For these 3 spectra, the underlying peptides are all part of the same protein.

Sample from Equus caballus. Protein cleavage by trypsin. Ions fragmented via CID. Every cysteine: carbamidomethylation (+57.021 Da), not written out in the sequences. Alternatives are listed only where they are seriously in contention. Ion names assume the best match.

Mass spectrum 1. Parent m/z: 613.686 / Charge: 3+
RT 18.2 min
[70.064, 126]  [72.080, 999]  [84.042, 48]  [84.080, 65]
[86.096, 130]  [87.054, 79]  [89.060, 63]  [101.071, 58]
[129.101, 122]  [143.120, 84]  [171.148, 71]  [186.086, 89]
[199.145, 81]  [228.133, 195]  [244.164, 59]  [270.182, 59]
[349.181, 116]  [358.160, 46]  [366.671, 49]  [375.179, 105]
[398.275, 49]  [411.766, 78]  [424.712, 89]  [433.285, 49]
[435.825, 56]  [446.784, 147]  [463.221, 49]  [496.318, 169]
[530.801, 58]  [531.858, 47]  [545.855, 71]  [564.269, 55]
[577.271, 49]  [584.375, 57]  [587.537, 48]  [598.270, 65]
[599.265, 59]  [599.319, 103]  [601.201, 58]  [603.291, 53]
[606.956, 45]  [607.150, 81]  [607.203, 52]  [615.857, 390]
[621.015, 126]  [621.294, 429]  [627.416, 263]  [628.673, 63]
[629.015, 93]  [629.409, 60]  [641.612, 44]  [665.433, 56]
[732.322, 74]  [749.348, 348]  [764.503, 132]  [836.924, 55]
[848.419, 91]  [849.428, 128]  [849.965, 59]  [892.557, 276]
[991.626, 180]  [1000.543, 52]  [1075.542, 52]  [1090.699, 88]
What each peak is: y3 (349.181); y4 (463.221); y5 (564.269); y6 (621.294); y7 (749.348); y7++ (375.179); y8 (848.419); y8++ (424.712); y11 (1075.542); b4 (398.275); b7 (665.433); b8 (764.503); b10 (892.557); b10++ (446.784); b11 (991.626); b11++ (496.318); b12 (1090.699); b12++ (545.855); y6-H2O (603.291); y7-NH3 (732.322); y7-NH3++ (366.671); int(VV-CO) (171.148); int(QG) (186.086); int(VV) (199.145); int(VQ) (228.133); int(AVV) (270.182); imm(P) (70.064); imm(V) (72.080); imm(K-NH3) (84.080); imm(L/I) (86.096); imm(N) (87.054); imm(Q) (101.071)
Sequences that fit:
1. KAVVGPLVGAVVQGTNSSR (0.99)

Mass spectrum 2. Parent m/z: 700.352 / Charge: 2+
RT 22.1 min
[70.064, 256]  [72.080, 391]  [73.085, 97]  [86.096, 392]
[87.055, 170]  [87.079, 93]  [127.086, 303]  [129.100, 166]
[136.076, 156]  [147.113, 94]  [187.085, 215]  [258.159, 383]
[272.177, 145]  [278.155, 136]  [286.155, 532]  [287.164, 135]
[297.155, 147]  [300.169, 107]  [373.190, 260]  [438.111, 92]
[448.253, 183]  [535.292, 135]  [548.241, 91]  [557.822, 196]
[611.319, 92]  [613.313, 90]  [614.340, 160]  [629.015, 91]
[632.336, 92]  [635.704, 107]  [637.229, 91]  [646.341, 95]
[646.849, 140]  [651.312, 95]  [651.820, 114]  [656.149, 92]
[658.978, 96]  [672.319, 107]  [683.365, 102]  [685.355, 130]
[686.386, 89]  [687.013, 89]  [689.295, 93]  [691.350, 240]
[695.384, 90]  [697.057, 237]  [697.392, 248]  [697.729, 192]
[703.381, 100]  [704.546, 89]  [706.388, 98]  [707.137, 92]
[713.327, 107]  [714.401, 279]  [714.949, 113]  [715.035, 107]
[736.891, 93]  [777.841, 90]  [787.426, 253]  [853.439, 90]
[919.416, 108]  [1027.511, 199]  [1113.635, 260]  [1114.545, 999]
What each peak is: y1 (147.113); y2 (278.155); y4 (448.253); y5 (611.319); y7 (853.439); y9 (1027.511); y10 (1114.545); b2 (286.155); b3 (373.190); y1-H2O (129.100); a2 (258.159); prec-H2O++ (691.350); imm(V) (72.080); imm(L/I) (86.096); imm(Y) (136.076)
Sequences that fit:
1. VWSSSEIYGLMK (0.99)

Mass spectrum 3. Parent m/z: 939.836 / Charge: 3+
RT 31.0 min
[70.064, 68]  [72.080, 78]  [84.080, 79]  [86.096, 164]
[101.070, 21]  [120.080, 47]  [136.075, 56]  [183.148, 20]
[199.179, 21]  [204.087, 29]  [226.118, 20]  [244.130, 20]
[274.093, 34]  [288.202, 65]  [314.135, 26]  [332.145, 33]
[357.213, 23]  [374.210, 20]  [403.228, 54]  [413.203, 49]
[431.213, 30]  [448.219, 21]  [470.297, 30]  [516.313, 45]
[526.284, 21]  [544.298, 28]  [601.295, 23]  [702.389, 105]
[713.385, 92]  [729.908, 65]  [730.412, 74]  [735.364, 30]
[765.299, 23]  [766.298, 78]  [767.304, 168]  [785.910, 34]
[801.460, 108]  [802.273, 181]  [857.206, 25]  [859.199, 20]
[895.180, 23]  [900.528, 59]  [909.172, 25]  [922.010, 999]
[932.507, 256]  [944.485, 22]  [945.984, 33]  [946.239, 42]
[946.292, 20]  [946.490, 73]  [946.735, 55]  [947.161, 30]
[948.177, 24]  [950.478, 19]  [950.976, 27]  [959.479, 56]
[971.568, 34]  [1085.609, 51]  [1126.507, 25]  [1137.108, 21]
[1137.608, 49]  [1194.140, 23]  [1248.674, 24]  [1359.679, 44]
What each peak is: y2 (288.202); y3 (403.228); y4 (516.313); y5 (702.389); y6 (801.460); y7 (900.528); y8 (971.568); y9 (1085.609); y10 (1248.674); y12++ (729.908); y19++ (1137.608); y20++ (1194.140); b3 (332.145); b4 (431.213); b5 (544.298); b12 (1359.679); b17++ (959.479); y13-NH3++ (785.910); b3-H2O (314.135); b4-H2O (413.203); b5-H2O (526.284); b17-H2O++ (950.478); b17-NH3++ (950.976); int(PLY) (374.210); int(YNAV) (448.219); imm(P) (70.064); imm(V) (72.080); imm(K-NH3) (84.080); imm(L/I) (86.096); imm(Y) (136.075); y12++ 13C (730.412)
Sequences that fit:
1. ETTVIWDKVTGEPLYNAVVWLDLR (0.99)

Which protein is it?
glycerol kinase (GK2, F6UEE0).

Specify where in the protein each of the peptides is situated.
KAVVGPLVGAVVQGTNSSR (6-24), ETTVIWDKVTGEPLYNAVVWLDLR (95-118), VWSSSEIYGLMK (233-244).

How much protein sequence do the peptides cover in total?
Coverage = 55/529 residues = 10%.